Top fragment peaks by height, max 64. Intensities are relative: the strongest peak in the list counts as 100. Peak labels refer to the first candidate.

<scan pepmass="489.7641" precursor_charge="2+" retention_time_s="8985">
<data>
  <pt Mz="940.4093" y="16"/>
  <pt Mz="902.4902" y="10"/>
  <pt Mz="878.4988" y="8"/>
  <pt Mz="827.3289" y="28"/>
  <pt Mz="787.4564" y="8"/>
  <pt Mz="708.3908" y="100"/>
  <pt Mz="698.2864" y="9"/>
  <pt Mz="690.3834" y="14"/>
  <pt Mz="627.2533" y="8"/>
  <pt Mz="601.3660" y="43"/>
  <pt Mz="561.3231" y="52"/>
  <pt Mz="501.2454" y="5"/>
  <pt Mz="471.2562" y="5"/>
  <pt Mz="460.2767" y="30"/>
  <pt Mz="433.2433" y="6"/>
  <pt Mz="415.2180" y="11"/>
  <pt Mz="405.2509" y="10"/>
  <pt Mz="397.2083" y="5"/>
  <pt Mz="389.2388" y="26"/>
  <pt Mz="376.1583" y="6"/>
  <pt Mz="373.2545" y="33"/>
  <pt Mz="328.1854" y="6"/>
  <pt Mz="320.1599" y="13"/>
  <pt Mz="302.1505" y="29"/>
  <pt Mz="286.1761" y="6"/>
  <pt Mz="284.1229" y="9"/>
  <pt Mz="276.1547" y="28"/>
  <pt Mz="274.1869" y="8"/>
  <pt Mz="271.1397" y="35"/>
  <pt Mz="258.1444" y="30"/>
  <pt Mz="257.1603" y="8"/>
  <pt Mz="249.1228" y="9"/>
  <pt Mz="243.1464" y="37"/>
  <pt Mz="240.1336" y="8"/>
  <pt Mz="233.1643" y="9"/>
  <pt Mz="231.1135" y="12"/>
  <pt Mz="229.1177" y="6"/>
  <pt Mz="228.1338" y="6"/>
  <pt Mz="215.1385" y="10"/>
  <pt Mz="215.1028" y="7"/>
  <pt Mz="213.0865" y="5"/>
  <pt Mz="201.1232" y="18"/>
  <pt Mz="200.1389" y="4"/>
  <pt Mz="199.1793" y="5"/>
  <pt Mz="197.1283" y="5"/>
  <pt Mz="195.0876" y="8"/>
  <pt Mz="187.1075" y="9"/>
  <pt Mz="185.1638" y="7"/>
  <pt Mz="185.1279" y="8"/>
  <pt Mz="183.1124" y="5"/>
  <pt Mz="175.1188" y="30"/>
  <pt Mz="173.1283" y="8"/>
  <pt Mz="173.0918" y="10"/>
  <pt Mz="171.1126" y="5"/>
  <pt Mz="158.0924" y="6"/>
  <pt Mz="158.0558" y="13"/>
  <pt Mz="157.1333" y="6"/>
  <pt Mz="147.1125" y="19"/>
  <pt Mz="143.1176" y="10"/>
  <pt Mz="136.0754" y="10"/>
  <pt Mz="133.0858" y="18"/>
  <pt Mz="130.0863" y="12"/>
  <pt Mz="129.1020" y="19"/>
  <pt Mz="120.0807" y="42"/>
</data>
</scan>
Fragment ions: 120.0807 Imm-F, 129.1020 y1-H2O, 130.0863 y1-NH3, 143.1176 internal GL-CO, 147.1125 y1, 157.1333 internal AL-CO, 158.0558 b2, 171.1126 internal GL, 173.0918 internal TA, 185.1279 internal AL, 231.1135 internal FT-H2O, 243.1464 a3, 249.1228 internal FT, 258.1444 y2-H2O, 271.1397 b3, 276.1547 y2, 286.1761 internal TAL, 302.1505 internal FTA-H2O, 320.1599 internal FTA, 389.2388 y3, 415.2180 internal TALE, 433.2433 internal LFTA, 460.2767 y4, 501.2454 b5-H2O, 561.3231 y5, 690.3834 y6-H2O, 708.3908 y6, 878.4988 y8
Top candidate: [+43.0058]-GGLFTALEK
Estimated probability: 99%
Chemical formula: C44H71N11O14
Bond coverage: 8 of 8
Observed mass: 977.514 Da
Stretches of unproven order: none

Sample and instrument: The sample originates from Homo sapiens. Conditions of this sample: run type: fraction series; strain: HEK293; material: cells; dose: 250 µg peptide; fraction: 02. Digestion: trypsin. Fragmented by HCD.